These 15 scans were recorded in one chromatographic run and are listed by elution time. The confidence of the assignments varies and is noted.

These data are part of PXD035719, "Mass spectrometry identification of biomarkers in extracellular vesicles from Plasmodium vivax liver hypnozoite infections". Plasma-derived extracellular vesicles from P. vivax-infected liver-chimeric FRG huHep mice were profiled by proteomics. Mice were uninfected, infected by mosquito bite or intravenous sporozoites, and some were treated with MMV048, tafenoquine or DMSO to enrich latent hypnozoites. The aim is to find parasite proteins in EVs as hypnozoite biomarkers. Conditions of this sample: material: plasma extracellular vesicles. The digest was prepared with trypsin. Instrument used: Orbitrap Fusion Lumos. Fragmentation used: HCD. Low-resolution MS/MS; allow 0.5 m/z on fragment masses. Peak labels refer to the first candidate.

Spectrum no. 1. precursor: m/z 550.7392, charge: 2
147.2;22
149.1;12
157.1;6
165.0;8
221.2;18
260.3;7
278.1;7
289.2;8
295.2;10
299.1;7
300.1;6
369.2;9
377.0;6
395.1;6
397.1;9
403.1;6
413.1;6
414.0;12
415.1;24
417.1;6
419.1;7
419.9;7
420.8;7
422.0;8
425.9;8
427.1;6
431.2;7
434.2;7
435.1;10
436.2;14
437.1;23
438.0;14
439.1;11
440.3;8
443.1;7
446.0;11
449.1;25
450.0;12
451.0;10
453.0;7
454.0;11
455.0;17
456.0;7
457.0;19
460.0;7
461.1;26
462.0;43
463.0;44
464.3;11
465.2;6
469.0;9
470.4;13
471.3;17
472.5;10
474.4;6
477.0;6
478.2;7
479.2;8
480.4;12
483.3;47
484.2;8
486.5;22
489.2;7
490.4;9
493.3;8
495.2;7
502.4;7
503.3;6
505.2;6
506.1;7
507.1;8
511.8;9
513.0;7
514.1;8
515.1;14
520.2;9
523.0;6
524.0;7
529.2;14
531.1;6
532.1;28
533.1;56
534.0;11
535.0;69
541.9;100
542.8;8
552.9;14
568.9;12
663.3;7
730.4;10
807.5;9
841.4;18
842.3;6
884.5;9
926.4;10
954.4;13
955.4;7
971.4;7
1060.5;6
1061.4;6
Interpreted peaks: {"541.9": "parent-H2O++", "483.3": "b4", "486.5": "y8++", "147.2": "y1", "841.4": "b7", "471.3": "y4-H2O", "954.4": "b8", "730.4": "y6-NH3", "884.5": "y7", "484.2": "b4 iso1", "489.2": "y4", "971.4": "y8", "955.4": "b8 iso1", "260.3": "y2", "842.3": "b7 iso1"}
Putative IDs: {"ESDEETQIK + a sodium ion in place of a proton (+21.982 Da) (site open)": "fairly confident"}
Observed mass: 1099.464 Da

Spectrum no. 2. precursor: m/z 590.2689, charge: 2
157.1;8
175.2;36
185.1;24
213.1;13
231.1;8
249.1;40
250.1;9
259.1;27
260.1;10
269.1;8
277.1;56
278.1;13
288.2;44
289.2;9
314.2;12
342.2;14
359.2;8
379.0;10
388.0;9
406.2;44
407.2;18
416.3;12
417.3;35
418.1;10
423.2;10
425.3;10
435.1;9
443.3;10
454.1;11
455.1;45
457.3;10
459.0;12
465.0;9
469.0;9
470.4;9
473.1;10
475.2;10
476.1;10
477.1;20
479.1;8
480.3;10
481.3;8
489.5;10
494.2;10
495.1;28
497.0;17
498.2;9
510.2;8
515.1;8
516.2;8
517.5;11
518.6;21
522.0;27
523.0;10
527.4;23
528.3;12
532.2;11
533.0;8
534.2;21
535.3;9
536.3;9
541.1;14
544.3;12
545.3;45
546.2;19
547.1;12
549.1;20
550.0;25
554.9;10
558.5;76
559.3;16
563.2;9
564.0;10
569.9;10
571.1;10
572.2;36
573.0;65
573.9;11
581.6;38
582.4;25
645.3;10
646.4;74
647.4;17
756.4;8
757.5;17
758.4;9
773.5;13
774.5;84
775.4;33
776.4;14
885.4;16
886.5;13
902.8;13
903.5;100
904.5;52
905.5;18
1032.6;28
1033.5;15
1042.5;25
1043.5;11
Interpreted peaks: {"903.5": "y7", "774.5": "y6", "646.4": "y5", "277.1": "b2", "904.5": "y7 iso1", "545.3": "y4", "288.2": "y2", "406.2": "b3", "249.1": "a2", "581.6": "parent-H2O++", "175.2": "y1", "417.3": "y3", "775.4": "y6 iso1", "1032.6": "y8", "259.1": "b2-H2O", "534.2": "b4", "546.2": "y4 iso1", "647.4": "y5 iso1", "1033.5": "y8 iso1", "418.1": "y3 iso1", "535.3": "b4 iso1", "157.1": "y1-H2O"}
Putative IDs: {"M(ox)EEQTQQ(deam)IR": "leaning", "M(ox)EEQTQ(deam)QIR": "doubtful"}
Observed mass: 1178.523 Da

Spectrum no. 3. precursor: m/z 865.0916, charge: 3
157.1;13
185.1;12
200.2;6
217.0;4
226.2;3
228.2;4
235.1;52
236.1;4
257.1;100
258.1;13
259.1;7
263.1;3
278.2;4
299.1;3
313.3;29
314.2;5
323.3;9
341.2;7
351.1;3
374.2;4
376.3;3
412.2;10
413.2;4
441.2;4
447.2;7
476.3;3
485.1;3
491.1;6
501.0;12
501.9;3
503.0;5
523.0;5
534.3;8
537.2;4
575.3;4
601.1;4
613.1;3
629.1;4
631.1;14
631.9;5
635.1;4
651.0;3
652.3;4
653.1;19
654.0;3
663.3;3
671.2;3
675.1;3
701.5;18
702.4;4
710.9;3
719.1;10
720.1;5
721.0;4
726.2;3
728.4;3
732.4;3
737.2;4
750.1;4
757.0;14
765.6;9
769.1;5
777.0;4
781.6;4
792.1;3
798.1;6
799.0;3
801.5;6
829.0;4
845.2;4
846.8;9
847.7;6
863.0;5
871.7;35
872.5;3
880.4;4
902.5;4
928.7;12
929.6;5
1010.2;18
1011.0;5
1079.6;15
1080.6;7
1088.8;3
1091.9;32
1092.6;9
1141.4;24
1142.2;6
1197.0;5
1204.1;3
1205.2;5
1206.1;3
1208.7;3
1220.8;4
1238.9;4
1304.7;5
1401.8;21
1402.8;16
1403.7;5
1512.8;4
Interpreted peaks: {"257.1": "y2-H2O", "871.7": "y16++", "1091.9": "y19++", "313.3": "b3", "1141.4": "y20++", "1401.8": "y13", "653.1": "y12++", "701.5": "y13++", "1010.2": "y18++", "1402.8": "y13 iso1", "1079.6": "y10", "157.1": "a2 or b3++", "928.7": "y17++", "185.1": "b2", "412.2": "b4", "765.6": "y14++", "534.3": "y5", "1080.6": "y10 iso1", "447.2": "y4", "1205.2": "y21++", "1304.7": "y12", "413.2": "b4 iso1", "1512.8": "y14-NH3", "575.3": "b5", "376.3": "y3"}
Putative IDs: {"AIQVYYNPDQPPKPGM(diox)IDSATQK": "fairly confident"}
Matched intensity: 51%
Observed mass: 2592.253 Da
Residues the ladder does not order: A1-I2, P8-D9, P12-K13, P14-D18, T21-K23

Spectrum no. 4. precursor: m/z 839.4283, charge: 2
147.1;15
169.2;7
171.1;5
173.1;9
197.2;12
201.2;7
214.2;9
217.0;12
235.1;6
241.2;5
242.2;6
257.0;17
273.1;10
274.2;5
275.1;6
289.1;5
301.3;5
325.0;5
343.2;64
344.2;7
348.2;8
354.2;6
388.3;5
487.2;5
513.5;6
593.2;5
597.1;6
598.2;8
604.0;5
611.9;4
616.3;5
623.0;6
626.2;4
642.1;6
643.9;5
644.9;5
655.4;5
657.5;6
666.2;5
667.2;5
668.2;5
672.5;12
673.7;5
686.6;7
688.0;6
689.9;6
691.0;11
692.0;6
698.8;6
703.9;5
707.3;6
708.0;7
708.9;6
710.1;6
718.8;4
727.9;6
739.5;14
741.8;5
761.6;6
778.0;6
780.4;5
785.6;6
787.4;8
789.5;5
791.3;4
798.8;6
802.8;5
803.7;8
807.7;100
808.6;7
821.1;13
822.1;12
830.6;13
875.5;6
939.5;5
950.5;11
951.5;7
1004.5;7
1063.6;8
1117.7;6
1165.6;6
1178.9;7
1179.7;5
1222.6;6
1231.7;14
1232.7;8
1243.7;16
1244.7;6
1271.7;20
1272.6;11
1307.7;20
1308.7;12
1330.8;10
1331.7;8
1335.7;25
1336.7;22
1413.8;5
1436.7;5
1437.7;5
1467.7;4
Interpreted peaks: none
Putative IDs: unassigned
Observed mass: 1676.842 Da

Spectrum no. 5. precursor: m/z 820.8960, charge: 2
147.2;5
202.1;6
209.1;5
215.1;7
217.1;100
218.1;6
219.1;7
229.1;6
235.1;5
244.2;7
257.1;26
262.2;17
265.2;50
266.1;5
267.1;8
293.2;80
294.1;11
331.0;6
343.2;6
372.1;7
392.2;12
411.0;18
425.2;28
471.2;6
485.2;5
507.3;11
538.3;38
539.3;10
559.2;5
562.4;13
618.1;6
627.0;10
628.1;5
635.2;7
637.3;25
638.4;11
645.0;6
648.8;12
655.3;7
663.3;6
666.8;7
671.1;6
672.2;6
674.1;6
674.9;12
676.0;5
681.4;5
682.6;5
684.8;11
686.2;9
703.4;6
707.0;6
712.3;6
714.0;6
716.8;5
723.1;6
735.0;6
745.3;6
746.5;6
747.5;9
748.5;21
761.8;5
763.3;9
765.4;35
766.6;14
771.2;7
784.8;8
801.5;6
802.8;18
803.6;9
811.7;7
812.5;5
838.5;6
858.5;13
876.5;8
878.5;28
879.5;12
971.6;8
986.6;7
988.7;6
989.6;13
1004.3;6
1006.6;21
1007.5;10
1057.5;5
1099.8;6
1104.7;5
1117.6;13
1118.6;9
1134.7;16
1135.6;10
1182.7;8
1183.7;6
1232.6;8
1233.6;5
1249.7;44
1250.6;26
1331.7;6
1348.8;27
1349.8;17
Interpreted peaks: {"293.2": "b2", "265.2": "a2", "1249.7": "y10", "538.3": "y4", "765.4": "y6", "425.2": "y3", "878.5": "y7", "1348.8": "y11", "1250.6": "y10 iso1", "637.3": "y5", "1006.6": "y8", "748.5": "y6-NH3", "1349.8": "y11 iso1", "262.2": "y2", "1134.7": "y9", "766.6": "y6 iso1", "989.6": "y8-NH3", "1117.6": "y9-NH3", "858.5": "b7-H2O", "879.5": "y7 iso1", "674.9": "y11++", "392.2": "b3", "638.4": "y5 iso1", "507.3": "b4", "1135.6": "y9 iso1", "539.3": "y4 iso1", "1007.5": "y8 iso1", "763.3": "b6", "747.5": "y6-H2O", "1118.6": "y9-NH3 iso1", "1232.6": "y10-NH3", "876.5": "b7", "244.2": "y2-H2O", "986.6": "b8-H2O", "635.2": "b5", "745.3": "b6-H2O", "1331.7": "y11-NH3", "147.2": "y1", "1233.6": "y10-NH3 iso1"}
Putative IDs: {"YEVDQQIQVLM(diox)DK": "fairly confident"}
Matched intensity: 56%
Observed mass: 1639.777 Da
Residues the ladder does not order: Y1-E2

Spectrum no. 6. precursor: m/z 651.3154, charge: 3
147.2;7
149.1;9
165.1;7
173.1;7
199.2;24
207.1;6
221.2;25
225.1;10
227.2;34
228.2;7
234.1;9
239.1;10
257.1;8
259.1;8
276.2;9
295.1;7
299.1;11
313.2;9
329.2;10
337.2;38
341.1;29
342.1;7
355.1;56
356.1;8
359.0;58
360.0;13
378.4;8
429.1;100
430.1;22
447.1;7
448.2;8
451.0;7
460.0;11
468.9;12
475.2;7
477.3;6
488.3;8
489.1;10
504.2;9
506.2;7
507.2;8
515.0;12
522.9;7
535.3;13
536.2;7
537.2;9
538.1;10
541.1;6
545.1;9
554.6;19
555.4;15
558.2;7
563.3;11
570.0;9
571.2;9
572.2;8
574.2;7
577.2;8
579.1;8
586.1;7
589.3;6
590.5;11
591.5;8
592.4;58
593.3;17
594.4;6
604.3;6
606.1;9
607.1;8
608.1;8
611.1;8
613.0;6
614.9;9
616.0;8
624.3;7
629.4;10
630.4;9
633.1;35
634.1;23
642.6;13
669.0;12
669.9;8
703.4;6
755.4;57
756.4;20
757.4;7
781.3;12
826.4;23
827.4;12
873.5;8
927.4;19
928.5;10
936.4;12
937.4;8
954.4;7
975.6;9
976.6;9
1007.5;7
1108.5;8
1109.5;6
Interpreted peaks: {"592.4": "y6", "755.4": "y7", "227.2": "b2", "199.2": "a2", "826.4": "y8", "756.4": "y7 iso1", "927.4": "y9", "593.3": "y6 iso1", "535.3": "y5", "936.4": "b8-H2O", "827.4": "y8 iso1", "928.5": "y9 iso1", "329.2": "y3-H2O", "234.1": "y2", "504.2": "b9-H2O++", "448.2": "y4", "1108.5": "b10-H2O", "378.4": "y7++", "147.2": "y1", "1007.5": "b9-H2O", "954.4": "b8"}
Putative IDs: {"LLFQM(diox)DSSATAYGSTISK": "leaning"}
Observed mass: 1950.924 Da

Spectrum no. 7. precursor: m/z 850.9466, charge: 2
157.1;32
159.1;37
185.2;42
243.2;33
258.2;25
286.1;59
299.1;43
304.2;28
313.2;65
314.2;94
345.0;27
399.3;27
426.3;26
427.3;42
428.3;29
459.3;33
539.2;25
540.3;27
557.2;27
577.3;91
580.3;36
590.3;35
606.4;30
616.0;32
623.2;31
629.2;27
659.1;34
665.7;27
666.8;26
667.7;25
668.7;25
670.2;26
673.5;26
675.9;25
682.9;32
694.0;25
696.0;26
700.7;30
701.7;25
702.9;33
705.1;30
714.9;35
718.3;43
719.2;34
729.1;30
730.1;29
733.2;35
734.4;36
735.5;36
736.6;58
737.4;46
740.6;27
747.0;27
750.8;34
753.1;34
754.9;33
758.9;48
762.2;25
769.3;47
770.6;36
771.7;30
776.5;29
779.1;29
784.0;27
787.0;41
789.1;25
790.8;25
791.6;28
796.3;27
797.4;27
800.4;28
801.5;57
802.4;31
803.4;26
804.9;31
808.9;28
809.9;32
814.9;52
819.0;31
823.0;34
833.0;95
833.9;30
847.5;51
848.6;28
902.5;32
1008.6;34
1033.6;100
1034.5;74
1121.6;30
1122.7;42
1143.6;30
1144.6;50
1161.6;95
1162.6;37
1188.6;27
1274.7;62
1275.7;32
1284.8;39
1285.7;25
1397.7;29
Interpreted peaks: {"1033.6": "y8", "1161.6": "y9", "314.2": "b3", "1034.5": "y8 iso1", "1274.7": "y10", "847.5": "y7", "718.3": "y6", "427.3": "b4", "185.2": "b2", "1162.6": "y9 iso1", "159.1": "imm(W)", "590.3": "y5", "1275.7": "y10 iso1", "1143.6": "y9-H2O", "848.6": "y7 iso1", "540.3": "b5", "399.3": "a4"}
Putative IDs: {"IAQ(deam)LLQWEQSEQVK": "fairly confident"}
Matched intensity: 23%
Observed mass: 1699.879 Da
Residues the ladder does not order: I1-A2, S10-K14

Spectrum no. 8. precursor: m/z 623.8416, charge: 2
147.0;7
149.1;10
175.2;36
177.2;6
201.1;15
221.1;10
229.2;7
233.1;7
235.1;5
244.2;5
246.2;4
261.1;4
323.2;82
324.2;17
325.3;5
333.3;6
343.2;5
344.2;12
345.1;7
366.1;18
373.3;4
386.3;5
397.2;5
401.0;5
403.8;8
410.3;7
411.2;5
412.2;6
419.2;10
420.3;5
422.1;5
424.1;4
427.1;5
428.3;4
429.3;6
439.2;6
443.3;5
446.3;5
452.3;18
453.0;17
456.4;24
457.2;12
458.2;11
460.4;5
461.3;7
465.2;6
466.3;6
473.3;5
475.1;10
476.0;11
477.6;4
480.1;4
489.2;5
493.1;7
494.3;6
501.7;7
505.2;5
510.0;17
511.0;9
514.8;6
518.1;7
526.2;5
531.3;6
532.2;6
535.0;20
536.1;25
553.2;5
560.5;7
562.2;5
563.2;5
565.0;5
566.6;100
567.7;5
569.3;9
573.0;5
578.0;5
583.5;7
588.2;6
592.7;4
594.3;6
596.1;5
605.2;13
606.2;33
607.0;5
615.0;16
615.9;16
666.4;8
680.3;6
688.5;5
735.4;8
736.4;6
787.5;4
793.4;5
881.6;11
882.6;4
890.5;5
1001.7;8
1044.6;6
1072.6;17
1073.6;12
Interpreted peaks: {"566.6": "y10++", "175.2": "y1", "456.4": "y4", "366.1": "b3", "510.0": "y9++", "1072.6": "b10", "615.0": "parent-H2O++", "201.1": "a2", "1073.6": "b10 iso1", "881.6": "y8", "569.3": "y5", "666.4": "y6-NH3", "465.2": "b4", "246.2": "y2", "882.6": "y8 iso1"}
Putative IDs: {"DLDVVNIPLAR with a sodium ion in place of a proton (+21.982 Da) (unlocalised)": "fairly confident"}
Observed mass: 1245.669 Da

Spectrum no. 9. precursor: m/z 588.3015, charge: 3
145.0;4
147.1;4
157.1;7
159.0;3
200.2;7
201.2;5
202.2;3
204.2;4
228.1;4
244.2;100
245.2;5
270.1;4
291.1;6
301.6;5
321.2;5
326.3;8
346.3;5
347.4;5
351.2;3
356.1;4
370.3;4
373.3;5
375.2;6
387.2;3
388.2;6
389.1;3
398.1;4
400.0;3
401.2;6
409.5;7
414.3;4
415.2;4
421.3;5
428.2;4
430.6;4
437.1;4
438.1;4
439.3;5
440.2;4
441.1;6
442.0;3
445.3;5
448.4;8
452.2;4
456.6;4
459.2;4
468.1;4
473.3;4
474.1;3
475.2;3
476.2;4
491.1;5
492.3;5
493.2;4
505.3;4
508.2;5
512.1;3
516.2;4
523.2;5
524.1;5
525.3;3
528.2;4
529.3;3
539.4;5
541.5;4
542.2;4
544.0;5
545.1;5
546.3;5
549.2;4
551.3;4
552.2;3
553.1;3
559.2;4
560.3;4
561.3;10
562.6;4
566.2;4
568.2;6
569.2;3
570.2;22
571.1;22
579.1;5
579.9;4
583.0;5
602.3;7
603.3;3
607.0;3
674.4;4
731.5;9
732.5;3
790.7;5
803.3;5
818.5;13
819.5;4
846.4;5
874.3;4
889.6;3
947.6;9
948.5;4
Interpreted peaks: none
Putative IDs: not identified
Observed mass: 1761.883 Da

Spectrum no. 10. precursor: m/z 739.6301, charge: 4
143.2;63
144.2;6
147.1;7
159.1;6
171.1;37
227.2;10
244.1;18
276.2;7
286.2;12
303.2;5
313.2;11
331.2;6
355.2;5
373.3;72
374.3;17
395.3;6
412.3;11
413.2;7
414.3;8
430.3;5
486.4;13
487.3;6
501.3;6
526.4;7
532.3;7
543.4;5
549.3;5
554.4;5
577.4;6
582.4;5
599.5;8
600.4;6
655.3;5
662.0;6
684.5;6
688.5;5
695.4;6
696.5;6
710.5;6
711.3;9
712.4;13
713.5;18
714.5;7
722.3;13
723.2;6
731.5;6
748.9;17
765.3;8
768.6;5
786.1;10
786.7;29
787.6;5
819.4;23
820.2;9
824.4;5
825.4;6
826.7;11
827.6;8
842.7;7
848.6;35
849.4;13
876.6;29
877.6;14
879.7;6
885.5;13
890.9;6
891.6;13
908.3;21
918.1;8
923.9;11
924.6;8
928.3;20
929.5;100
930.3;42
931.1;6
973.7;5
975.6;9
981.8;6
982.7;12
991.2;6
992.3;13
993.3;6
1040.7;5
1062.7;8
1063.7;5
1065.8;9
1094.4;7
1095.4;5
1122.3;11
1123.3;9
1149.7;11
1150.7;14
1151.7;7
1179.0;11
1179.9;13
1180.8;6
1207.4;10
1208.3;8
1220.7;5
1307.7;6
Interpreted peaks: {"929.5": "y25+++", "373.3": "y3", "143.2": "a2", "171.1": "b2", "848.6": "y23+++", "786.7": "y14++", "876.6": "y7", "819.4": "y22+++", "928.3": "y17++", "713.5": "y6", "374.3": "y3 iso1", "877.6": "y7 iso1", "486.4": "y4", "992.3": "y18++", "286.2": "b3", "1179.0": "y21++ or b22++", "1149.7": "y10", "1122.3": "y20++ or b21++", "826.7": "b8", "1065.8": "y19++", "711.3": "y13++", "975.6": "y8", "414.3": "b4", "599.5": "y5", "1062.7": "y9", "276.2": "y2", "147.1": "y1", "714.5": "y6 iso1", "501.3": "b5", "1307.7": "y12", "879.7": "y16++", "991.2": "b19++", "487.3": "y4 iso1", "973.7": "b9", "1063.7": "y9 iso1", "1220.7": "y11", "355.2": "y3-H2O", "1040.7": "b20++", "768.6": "b14++"}
Putative IDs: {"AVDQSVLLM(ox)KPDAELSASSVYNLLPEK with a sodium ion in place of a proton (+21.982 Da) (unlocalised)": "fairly confident"}
Observed mass: 2954.491 Da

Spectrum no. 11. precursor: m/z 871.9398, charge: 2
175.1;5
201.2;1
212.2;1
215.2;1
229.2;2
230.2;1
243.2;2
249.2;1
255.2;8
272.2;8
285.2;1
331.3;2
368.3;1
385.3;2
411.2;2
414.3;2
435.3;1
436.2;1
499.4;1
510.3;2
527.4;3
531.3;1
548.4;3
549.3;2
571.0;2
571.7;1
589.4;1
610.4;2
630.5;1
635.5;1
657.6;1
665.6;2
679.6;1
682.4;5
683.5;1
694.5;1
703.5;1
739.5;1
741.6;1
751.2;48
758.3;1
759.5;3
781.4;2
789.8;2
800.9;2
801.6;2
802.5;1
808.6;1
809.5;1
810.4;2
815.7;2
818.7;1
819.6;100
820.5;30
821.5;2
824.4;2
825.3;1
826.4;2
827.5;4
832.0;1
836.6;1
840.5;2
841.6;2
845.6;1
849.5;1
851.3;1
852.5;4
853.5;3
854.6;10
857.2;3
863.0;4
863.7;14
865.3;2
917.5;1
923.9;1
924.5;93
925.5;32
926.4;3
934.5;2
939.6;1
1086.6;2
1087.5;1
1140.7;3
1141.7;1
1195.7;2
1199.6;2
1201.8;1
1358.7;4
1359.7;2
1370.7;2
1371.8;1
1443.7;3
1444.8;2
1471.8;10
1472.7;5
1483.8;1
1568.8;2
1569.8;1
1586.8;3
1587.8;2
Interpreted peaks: none
Putative IDs: unknown
Observed mass: 1741.865 Da

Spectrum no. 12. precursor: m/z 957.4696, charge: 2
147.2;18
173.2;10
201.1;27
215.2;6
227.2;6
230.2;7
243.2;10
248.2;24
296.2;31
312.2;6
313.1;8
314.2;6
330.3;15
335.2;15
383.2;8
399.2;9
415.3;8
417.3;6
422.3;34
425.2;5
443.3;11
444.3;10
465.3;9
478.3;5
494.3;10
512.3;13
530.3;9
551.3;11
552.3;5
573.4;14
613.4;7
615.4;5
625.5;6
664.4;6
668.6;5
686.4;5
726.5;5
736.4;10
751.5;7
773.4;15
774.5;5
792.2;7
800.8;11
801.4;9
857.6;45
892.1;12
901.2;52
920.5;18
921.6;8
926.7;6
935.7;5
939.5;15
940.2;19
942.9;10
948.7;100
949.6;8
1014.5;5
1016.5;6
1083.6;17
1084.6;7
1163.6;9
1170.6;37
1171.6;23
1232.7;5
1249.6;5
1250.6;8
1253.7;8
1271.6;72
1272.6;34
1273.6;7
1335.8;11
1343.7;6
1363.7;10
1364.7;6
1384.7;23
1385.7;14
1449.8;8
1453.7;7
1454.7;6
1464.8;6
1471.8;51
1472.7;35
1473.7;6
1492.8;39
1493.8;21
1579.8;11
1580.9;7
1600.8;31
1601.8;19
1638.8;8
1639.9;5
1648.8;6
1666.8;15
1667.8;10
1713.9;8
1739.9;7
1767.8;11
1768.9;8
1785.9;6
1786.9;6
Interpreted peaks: none
Putative IDs: no confident match
Observed mass: 1912.925 Da

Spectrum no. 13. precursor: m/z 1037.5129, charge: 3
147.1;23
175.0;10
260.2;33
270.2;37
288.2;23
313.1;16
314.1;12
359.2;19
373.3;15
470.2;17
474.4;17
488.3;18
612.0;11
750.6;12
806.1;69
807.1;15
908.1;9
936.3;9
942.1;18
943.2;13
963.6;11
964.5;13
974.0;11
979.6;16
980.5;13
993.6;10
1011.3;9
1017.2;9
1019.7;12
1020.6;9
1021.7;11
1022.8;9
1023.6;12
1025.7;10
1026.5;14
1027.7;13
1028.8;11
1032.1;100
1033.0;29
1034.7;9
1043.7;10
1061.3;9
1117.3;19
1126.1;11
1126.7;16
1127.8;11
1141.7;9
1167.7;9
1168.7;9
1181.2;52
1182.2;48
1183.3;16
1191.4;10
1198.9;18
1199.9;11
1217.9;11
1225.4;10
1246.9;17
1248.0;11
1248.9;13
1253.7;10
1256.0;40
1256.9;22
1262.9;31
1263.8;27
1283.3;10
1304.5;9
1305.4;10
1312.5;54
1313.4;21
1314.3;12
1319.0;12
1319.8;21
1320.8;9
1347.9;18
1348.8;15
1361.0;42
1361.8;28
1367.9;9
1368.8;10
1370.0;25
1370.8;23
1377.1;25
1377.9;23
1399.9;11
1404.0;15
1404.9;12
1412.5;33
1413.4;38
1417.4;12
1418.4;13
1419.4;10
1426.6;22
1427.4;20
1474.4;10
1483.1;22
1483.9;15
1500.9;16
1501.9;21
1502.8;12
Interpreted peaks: {"806.1": "b15++", "1312.5": "y23++", "1181.2": "b22++", "1361.0": "b25-H2O++", "1256.0": "y22++", "270.2": "b3-H2O", "260.2": "y2", "1412.5": "y25++", "1262.9": "b23++", "288.2": "b3", "147.1": "y1", "359.2": "b4", "1117.3": "b21++", "488.3": "b5", "1198.9": "y21++", "474.4": "y4", "470.2": "b5-H2O", "1126.7": "y9", "1500.9": "y13", "373.3": "y3", "750.6": "y6", "1319.0": "b24++", "1399.9": "y12", "1127.8": "y9 iso1", "175.0": "b2", "1025.7": "y8", "1253.7": "b23-H2O++ or b12-H2O", "1043.7": "b20++", "1034.7": "b20-H2O++", "1141.7": "y20++"}
Putative IDs: {"SSIAELNNNIQSVSDTSSVTFQYLTLLK + a calcium ion in place of two protons (+37.947 Da) (site open)": "fairly confident"}
Observed mass: 3109.517 Da

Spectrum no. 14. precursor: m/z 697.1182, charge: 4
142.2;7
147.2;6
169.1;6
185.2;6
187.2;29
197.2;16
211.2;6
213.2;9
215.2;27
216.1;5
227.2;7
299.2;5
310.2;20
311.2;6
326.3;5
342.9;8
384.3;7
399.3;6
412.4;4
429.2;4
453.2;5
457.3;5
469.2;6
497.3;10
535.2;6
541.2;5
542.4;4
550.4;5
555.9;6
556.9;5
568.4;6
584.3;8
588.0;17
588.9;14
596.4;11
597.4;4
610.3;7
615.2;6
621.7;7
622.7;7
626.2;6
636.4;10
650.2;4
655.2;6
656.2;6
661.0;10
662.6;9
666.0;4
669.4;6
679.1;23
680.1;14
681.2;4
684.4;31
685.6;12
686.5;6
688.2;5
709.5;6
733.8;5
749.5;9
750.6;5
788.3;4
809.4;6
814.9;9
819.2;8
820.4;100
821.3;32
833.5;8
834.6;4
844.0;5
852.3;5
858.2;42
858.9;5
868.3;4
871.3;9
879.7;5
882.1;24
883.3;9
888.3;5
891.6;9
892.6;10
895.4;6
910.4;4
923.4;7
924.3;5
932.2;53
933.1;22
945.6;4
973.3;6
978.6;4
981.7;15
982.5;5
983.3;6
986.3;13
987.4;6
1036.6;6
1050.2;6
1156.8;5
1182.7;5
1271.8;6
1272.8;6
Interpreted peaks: {"820.4": "y21+++", "932.2": "y16++", "858.2": "y22+++", "684.4": "y6", "187.2": "a2", "215.2": "b2", "310.2": "b3-H2O", "588.0": "y10++", "197.2": "b2-H2O", "981.7": "y17++", "986.3": "b17-H2O++", "685.6": "y6 iso1", "636.4": "y11++", "213.2": "b4++", "891.6": "y23+++", "871.3": "b15++", "147.2": "y1", "1050.2": "y18++", "669.4": "b6-H2O", "1271.8": "y11"}
Putative IDs: {"LTLPDFHVPEITIPEFTIPNVNLK, carrying a calcium ion in place of two protons (+37.947 Da) at an undetermined site": "fairly confident"}
Observed mass: 2784.444 Da

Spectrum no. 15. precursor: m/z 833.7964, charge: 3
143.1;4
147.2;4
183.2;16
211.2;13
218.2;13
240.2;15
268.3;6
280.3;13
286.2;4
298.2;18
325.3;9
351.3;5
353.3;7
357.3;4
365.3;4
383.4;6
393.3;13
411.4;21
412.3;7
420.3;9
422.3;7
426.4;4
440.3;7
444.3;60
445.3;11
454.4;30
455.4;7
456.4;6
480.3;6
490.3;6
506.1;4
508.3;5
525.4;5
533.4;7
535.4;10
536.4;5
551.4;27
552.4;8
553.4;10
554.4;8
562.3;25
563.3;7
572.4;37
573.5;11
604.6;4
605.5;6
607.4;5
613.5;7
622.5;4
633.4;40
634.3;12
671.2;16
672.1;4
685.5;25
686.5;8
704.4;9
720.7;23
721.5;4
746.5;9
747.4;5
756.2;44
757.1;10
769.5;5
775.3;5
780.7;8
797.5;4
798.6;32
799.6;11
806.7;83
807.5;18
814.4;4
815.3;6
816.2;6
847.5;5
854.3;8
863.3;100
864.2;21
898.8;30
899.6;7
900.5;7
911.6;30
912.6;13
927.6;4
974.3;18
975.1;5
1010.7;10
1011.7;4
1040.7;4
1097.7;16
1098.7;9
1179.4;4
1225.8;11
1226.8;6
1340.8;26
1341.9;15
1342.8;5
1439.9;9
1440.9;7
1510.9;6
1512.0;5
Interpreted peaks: {"863.3": "y16++", "806.7": "y15++", "444.3": "y4", "756.2": "y14++", "572.4": "y5", "798.6": "y7", "911.6": "y8", "898.8": "y17++", "1340.8": "y12", "685.5": "y6", "720.7": "y13++", "974.3": "y18++", "1097.7": "y10", "671.2": "y12++", "240.2": "b3", "1341.9": "y12 iso1", "218.2": "y2", "912.6": "y8 iso1", "799.6": "y7 iso1", "1225.8": "y11", "573.5": "y5 iso1", "445.3": "y4 iso1", "1010.7": "y9", "535.4": "b6-H2O", "553.4": "b6", "1439.9": "y13", "704.4": "b7", "1098.7": "y10 iso1", "325.3": "a4", "686.5": "y6 iso1", "440.3": "b5", "353.3": "b4", "1440.9": "y13 iso1", "422.3": "b5-H2O", "613.5": "y11++", "1226.8": "y11 iso1", "1510.9": "y14", "775.3": "b8", "1512.0": "y14 iso1", "525.4": "a6", "536.4": "b6-H2O iso1", "1011.7": "y9 iso1", "147.2": "y1", "1179.4": "y22++", "426.4": "y4-H2O", "143.1": "b2"}
Putative IDs: {"AAPLSLC(triox)ALTAVDQSVLLLKPEAK": "fairly confident"}
Matched intensity: 61%
Observed mass: 2498.367 Da
Residues the ladder does not order: P21-E22